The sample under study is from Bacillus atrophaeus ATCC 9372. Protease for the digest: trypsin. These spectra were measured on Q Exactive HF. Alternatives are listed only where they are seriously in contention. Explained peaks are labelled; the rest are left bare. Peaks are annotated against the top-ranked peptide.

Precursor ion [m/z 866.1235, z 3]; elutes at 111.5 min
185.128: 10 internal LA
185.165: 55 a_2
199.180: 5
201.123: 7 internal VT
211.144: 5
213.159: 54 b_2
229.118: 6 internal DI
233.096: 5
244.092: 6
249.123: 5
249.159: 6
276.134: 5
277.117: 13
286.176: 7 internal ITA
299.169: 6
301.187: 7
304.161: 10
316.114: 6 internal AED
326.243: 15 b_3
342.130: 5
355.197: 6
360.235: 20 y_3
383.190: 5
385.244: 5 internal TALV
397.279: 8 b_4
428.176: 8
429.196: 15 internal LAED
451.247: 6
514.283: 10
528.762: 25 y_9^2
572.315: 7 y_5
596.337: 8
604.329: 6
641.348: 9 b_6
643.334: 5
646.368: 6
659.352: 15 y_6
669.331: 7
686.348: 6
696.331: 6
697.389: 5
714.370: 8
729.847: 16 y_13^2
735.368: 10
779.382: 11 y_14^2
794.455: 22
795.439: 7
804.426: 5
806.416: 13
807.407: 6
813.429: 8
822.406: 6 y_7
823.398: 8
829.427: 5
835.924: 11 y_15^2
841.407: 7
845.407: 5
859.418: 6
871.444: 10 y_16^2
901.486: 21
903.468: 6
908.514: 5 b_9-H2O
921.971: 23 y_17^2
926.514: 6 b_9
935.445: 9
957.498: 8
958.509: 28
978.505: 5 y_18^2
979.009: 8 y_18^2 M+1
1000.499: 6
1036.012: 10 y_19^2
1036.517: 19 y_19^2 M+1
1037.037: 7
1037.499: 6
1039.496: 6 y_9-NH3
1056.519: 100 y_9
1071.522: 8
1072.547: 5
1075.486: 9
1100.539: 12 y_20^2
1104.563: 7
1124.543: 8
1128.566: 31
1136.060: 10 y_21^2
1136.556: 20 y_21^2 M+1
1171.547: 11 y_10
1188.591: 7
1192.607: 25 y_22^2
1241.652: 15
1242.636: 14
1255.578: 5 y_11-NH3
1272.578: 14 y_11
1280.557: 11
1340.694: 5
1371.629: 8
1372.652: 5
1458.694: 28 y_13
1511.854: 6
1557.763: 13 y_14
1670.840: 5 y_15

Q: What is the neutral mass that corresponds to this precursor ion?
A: 2595.349 Da, obtained as 3 × (m/z − 1.00728).

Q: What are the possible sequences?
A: LVLAEDITALVSVTDPHYSPDGKR
Assignment confidence: 99%
Further peaks fit a co-eluting peptide: EMVKEEISELQDETEAMTDQLK [z=3] - 604.329 (y_5) | 735.368 (y_6) | 859.418 (b_7) | 935.445 (y_8) | 1280.557 (y_11)